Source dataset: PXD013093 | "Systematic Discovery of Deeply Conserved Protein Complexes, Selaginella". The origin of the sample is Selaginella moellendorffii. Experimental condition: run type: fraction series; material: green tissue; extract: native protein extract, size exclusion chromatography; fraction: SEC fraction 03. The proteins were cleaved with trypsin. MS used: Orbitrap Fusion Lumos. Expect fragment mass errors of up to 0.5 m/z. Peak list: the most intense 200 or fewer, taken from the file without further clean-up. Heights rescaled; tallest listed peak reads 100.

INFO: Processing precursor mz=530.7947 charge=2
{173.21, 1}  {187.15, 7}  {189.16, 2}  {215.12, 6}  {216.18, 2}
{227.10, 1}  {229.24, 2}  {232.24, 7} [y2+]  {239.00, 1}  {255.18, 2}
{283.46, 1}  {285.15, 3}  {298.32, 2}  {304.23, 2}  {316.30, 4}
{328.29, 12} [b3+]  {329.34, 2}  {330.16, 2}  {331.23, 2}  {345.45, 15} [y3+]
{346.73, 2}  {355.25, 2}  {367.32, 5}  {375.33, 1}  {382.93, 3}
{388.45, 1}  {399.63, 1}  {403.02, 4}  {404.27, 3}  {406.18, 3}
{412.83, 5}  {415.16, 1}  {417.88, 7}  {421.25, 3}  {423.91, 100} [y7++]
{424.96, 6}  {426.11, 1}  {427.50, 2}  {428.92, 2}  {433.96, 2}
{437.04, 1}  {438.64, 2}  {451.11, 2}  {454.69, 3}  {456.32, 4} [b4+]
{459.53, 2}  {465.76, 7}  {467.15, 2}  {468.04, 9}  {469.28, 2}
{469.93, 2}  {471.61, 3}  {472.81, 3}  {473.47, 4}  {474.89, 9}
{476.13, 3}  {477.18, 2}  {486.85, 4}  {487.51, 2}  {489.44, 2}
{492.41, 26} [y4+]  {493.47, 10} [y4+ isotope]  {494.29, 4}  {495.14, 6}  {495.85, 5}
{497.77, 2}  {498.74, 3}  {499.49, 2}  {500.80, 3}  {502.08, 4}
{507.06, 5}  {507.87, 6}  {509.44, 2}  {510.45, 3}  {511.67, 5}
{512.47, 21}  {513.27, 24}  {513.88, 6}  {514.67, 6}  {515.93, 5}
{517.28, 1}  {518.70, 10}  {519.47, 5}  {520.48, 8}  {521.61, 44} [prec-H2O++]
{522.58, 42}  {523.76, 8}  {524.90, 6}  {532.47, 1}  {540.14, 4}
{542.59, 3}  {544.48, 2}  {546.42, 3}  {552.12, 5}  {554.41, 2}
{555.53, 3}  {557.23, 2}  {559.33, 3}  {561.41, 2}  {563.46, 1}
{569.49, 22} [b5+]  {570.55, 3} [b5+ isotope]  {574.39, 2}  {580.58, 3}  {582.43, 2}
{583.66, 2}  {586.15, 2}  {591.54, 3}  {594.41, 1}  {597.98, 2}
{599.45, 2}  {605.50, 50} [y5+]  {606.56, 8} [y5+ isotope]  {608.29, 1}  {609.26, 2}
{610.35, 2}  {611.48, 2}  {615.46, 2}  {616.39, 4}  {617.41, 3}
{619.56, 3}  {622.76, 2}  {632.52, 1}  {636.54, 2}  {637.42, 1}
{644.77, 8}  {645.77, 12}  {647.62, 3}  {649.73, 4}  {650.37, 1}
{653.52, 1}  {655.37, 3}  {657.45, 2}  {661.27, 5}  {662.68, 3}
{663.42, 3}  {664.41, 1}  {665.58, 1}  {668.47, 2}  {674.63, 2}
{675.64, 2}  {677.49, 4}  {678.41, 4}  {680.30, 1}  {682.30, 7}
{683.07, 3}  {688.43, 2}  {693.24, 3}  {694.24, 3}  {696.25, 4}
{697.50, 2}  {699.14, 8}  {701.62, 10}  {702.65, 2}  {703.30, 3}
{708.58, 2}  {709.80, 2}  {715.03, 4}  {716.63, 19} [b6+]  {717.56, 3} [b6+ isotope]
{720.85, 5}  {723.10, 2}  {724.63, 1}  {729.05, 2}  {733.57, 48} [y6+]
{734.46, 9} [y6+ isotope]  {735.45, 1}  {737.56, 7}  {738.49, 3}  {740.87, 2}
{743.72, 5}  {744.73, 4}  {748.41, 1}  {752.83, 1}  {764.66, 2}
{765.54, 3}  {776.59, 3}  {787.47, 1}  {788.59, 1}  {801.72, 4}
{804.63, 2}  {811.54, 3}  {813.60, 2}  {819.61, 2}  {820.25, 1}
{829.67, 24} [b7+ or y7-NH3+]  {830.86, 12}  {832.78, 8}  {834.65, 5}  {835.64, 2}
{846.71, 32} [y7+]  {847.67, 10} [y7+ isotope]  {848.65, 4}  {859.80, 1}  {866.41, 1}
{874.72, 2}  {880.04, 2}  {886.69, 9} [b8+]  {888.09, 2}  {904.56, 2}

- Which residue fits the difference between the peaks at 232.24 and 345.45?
  Between the peaks lies a gap of 113.21, matching leucine or isoleucine (L/I), for which the residue mass is 113.08.

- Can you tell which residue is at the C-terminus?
  Arginine, R.

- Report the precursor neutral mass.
  A neutral mass of 1059.575 Da follows from (m/z − 1.00728) × 2.

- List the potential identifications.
  DVLQLM(ox)LGR
ID confidence: confident, 99%
Close rivals: none in contention

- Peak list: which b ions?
  b3, b4, b5, b6 and b8.

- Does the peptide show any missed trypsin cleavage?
  There are none.

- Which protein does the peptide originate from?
  ER membrane protein complex subunit 1 (SELMODRAFT_84520, D8R415), residues 757 to 765 (other genes whose proteins hold it: 1).

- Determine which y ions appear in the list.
  y2, y3, y4, y5, y6 and y7.